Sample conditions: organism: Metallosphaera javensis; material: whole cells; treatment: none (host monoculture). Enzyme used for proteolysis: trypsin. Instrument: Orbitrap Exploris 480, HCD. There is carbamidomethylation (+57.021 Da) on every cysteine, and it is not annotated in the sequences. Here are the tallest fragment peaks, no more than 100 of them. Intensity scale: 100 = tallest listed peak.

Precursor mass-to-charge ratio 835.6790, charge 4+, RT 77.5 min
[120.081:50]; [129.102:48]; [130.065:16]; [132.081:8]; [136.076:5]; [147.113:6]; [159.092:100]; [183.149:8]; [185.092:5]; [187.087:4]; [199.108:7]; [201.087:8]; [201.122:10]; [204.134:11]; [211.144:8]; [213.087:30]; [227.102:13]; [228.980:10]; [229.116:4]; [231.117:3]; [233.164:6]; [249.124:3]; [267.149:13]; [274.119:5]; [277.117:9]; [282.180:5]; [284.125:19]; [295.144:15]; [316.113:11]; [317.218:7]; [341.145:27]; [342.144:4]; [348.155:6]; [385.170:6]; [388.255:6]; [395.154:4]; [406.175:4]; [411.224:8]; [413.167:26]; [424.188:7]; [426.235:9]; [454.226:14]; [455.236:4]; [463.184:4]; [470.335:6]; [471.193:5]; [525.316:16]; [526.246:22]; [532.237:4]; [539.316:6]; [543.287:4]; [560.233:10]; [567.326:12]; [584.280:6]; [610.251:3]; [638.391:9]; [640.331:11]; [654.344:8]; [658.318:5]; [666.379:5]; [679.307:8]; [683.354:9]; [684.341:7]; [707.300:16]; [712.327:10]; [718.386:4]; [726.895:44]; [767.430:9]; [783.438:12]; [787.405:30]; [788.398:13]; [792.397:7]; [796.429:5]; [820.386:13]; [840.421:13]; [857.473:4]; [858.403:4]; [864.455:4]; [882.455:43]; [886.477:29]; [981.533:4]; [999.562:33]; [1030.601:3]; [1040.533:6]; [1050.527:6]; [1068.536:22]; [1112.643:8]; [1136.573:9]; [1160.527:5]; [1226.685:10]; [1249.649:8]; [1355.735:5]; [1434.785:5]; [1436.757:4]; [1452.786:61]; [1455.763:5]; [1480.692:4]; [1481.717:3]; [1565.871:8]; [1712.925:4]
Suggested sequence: no confident match
Precursor neutral mass: 3338.687 Da